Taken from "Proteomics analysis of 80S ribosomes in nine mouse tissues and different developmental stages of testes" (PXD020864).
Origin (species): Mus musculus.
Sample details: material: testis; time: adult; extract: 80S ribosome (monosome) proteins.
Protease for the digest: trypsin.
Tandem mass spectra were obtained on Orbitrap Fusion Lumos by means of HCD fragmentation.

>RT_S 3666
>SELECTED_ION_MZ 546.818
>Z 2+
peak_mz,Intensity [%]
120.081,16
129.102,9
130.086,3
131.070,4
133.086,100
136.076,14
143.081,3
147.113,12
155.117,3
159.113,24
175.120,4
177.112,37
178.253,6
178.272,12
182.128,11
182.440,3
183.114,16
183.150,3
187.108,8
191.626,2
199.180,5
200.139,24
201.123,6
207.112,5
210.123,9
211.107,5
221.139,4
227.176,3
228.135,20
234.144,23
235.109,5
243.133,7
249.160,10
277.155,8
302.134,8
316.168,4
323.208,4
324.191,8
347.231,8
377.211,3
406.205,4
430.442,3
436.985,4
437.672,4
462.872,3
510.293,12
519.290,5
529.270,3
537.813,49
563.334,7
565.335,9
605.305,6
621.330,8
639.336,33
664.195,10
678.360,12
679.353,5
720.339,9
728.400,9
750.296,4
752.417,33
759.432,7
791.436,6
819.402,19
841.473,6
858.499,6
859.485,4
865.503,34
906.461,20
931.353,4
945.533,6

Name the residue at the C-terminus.
Lysine, K.

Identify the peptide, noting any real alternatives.
QVLLEYLSK, probability 0.99

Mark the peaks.
y(1)-H2O	129.10
y(1)-NH3	130.09
imm Y	136.08
y(1)	147.11
int LS-H2O	183.11
int LL-CO	199.18
a(2)	200.14
int LS	201.12
b(2)-H2O	210.12
b(2)-NH3	211.11
int LL	227.18
b(2)	228.14
y(2)	234.14
int LE	243.13
int YL-CO	249.16
int YL	277.16
b(3)-H2O	323.21
b(3)-NH3	324.19
y(3)	347.23
y(4)	510.29
prec-H2O^2	537.81
b(5)-H2O	565.34
y(5)-H2O	621.33
y(5)	639.34
b(6)-H2O	728.40
y(6)	752.42
b(7)-H2O	841.47
b(7)	859.49
y(7)	865.50

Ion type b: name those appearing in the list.
b2 and b7.